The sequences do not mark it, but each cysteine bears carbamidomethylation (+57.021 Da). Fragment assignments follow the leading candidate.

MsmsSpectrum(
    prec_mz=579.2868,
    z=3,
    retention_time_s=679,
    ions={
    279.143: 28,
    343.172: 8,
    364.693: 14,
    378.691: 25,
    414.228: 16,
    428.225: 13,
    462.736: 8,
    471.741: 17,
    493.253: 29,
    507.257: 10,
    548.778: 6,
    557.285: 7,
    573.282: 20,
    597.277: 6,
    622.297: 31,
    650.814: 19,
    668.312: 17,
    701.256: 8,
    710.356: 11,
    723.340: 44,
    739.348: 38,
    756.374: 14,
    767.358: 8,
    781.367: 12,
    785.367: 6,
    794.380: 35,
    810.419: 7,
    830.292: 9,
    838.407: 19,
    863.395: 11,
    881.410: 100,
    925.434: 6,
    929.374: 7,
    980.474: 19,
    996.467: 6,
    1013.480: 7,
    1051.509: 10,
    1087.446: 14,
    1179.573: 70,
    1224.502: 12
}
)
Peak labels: 493.253 (y_4), 622.297 (y_5), 723.340 (y_6), 794.380 (y_7), 881.410 (y_8), 980.474 (y_9), 1051.509 (y_10), 1179.573 (y_12), 279.143 (b_4^2), 343.172 (b_6^2), 756.374 (b_7), 378.691 (b_7^2), 428.225 (b_8^2), 471.741 (b_9^2), 507.257 (b_10^2), 650.814 (b_13^2), 781.367 (b_15^2), 863.395 (y_8-H2O), 597.277 (b_5-NH3), 668.312 (b_6-NH3), 739.348 (b_7-NH3), 838.407 (b_8-NH3), 462.736 (b_9-H2O^2), 548.778 (b_11-H2O^2), 573.282 (precursor-H2O^3)
Possible sequences:
#1 RREDGAAVSATEGFNR, probability 99%
Elemental formula: C70H114N26O26
Theoretical neutral mass: 1734.8398 Da
Mass error: -0.7 ppm
From protein: Glucose-6-phosphate isomerase (PPAR00522_LOCUS15569, A0A7S0V6I9)
Protein positions: 594-609
Residues whose order the peaks leave open: R1-D4, G5-A6, F14-N15

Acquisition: The sample analysed here came from Polytomella sp. SAG 198.80. Experimental condition: strain: SAG 198.80; material: cells; medium: HBP medium with butyrate (1 gC/L); time: exponential growth phase. Enzyme: trypsin. Instrument = Q Exactive HF.